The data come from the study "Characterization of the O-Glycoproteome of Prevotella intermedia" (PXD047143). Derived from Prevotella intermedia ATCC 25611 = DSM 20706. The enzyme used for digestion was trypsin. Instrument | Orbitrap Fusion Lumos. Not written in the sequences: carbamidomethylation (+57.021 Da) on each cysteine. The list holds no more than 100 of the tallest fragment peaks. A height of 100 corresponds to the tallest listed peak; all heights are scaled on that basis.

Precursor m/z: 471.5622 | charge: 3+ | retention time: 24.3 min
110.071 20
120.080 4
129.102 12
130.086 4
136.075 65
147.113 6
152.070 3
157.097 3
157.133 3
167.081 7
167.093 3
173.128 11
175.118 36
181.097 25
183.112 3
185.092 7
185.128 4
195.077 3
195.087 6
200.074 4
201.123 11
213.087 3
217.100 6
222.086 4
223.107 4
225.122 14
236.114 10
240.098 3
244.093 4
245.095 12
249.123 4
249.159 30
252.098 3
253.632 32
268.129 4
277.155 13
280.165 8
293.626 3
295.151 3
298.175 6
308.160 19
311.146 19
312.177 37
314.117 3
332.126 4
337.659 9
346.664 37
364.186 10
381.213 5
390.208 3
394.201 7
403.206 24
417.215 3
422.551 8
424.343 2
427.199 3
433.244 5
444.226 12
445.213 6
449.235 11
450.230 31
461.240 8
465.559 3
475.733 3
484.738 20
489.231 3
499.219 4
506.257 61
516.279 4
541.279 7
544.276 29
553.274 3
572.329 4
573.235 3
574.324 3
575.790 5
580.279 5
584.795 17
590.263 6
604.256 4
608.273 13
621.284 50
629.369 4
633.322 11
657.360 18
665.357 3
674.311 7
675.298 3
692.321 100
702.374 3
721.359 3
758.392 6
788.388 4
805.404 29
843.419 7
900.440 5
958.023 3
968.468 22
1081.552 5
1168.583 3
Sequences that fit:
1. M[+15.9949]PSLYIADGHHR (confidence 0.99)
Calculated mass: 1411.6667 Da
Precursor mass error: -1.3 ppm
Intensity explained: 87%
Cleavages seen: 11 of 11
Observed mass: 1411.665 Da
Identified fragments: y1 (175.118), y2 (312.177), y3 (449.235), y3++ (225.122), y4 (506.257), y4++ (253.632), y5 (621.284), y5++ (311.146), y6 (692.321), y6++ (346.664), y7 (805.404), y7++ (403.206), y8 (968.468), y8++ (484.738), y9 (1081.552), y9++ (541.279), y10 (1168.583), y10++ (584.795), y11++ (633.322), y11+++ (422.551), b2 (245.095), b3 (332.126), b4 (445.213), b5 (608.273), b6 (721.359), y2-NH3 (295.151), y4-NH3 (489.231), y5-NH3 (604.256), y6-H2O (674.311), y6-NH3 (675.298), y6-H2O++ (337.659), y7-H2O++ (394.201), y8-H2O++ (475.733), y10-H2O++ (575.790), b2-CH4SO (181.097), b3-CH4SO (268.129), b3-H2O (314.117), b4-CH4SO (381.213), b4-H2O (427.199), b5-CH4SO (544.276), b5-H2O (590.263), b6-CH4SO (657.360), b8-CH4SO (843.419), b9-CH4SO (900.440), a2 (217.100), a4 (417.215), a5 (580.279), precursor-CH4SO+++ (450.230), precursor-H2O+++ (465.559), PS-CO internal (157.097), IA-CO internal (157.133), PS-H2O internal (167.081), GH-CO internal (167.093), SL-CO internal (173.128), SL-H2O internal (183.112), PS internal (185.092), IA internal (185.128), GH internal (195.087), SL internal (201.123), ADG internal (244.093), LY-CO internal (249.159), LY internal (277.155), PSL-H2O internal (280.165), PSL internal (298.175), SLY internal (364.186), PSLY internal (461.240), PSLYI internal (574.324), Imm-H (110.071), Imm-Y (136.075)